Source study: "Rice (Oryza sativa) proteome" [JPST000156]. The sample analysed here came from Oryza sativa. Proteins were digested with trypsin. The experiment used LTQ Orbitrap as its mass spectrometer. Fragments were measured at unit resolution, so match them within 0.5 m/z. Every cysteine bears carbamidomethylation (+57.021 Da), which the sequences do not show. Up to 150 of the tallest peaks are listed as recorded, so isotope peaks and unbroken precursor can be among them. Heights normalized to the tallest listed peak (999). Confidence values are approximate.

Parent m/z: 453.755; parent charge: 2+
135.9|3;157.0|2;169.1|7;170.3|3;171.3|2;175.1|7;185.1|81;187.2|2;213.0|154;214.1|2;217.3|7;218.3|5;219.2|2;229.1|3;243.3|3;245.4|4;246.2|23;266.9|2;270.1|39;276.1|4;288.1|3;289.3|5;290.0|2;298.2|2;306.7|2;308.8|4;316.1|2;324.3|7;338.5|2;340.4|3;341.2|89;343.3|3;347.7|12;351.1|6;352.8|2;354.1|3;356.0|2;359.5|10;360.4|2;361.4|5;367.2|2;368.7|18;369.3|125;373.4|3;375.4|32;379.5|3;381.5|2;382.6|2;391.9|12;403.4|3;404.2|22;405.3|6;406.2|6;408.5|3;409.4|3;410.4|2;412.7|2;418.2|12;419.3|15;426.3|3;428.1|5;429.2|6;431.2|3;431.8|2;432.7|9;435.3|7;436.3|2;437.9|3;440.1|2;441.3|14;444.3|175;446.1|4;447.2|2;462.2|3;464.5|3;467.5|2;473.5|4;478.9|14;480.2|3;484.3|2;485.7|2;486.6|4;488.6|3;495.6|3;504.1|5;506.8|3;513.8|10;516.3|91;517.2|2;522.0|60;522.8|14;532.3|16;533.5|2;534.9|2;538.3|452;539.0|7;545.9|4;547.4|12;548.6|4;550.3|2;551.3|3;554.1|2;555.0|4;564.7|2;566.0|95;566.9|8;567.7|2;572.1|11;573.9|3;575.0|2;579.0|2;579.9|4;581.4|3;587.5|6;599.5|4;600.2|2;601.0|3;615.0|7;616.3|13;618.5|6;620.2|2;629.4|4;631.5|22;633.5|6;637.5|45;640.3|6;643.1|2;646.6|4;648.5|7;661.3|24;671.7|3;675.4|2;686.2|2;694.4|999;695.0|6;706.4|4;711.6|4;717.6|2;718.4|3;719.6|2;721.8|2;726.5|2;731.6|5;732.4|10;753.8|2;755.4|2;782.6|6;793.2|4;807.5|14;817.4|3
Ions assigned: y2 +AR 246.2 | y3 +E 375.4 | y4 +Y 538.3 | y5 +V 637.5 | y6 +G 694.4 | y7^2 +L 404.2 | b2 +VL 213.0 | b3 +G 270.1 | b4 +V 369.3 | b6 +YE 661.3 | a2 185.1 | a4 341.2
Proposed peptide: VLGVYEAR [99%]
Mods: none; Formula: C41H67N11O12; Calculated monoisotopic mass: 905.4971 Da; Intensity explained: 66%; Bonds covered: 6 of 7; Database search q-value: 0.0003; Order taken from the database: A7-R8